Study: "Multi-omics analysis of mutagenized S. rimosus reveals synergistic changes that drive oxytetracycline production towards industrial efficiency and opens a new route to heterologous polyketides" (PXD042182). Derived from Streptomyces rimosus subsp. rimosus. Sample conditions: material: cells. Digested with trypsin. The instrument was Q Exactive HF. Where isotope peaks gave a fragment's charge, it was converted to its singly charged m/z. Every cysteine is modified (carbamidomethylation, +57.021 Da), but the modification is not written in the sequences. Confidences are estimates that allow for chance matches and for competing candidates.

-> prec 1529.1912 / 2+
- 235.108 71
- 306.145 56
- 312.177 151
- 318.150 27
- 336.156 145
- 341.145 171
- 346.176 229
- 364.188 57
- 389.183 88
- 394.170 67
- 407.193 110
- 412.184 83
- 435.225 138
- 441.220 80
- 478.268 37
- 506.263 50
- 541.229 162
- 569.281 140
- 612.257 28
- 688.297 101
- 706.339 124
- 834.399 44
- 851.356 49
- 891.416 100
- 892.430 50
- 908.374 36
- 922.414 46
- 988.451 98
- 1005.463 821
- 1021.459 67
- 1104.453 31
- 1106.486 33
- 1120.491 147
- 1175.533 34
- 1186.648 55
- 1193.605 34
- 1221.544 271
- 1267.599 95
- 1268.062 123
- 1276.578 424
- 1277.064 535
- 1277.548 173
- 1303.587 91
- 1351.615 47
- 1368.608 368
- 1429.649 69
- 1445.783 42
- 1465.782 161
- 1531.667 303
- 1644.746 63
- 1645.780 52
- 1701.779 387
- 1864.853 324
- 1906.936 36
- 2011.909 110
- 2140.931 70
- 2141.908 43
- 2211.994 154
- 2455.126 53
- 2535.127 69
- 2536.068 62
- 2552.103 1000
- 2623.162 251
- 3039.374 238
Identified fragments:
235.108: internal YA
306.145: internal YAA
312.177: y2
336.156: internal TYA
341.145: internal PGGE
346.176: b3-H2O
364.188: b3
407.193: internal TYAA
412.184: internal YFT
435.225: b4
441.220: y3
478.268: a5
506.263: b5
541.229: internal PGGEAE
569.281: y4
706.339: y5
834.399: y6
891.416: y7
1005.463: y8
1106.486: y18²⁺
1120.491: y9
1175.533: b12-H2O
1221.544: y10
1268.062: y22-NH3²⁺
1276.578: y22²⁺
1303.587: y23-NH3²⁺
1368.608: y11
1531.667: y12
1644.746: y13
1701.779: y14
1864.853: y15
2011.909: y16
2140.931: y17
2211.994: y18
2535.127: y22-NH3
2552.103: y22
2623.162: y23
Interpretation: VTYAAPGGEAEFYGLYFTDNGQHQEHR
ID confidence: 99%
Next best: none found
Formula: C137H189N37O44
Calculated monoisotopic mass: 3056.3689 Da
Error: -0.3 ppm
Matched intensity: 75%
Backbone bonds with an ion: 20 of 26
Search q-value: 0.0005
Precursor neutral mass: 3056.368 Da
Order taken from the database: V1-Y3, P6-E9, H26-R27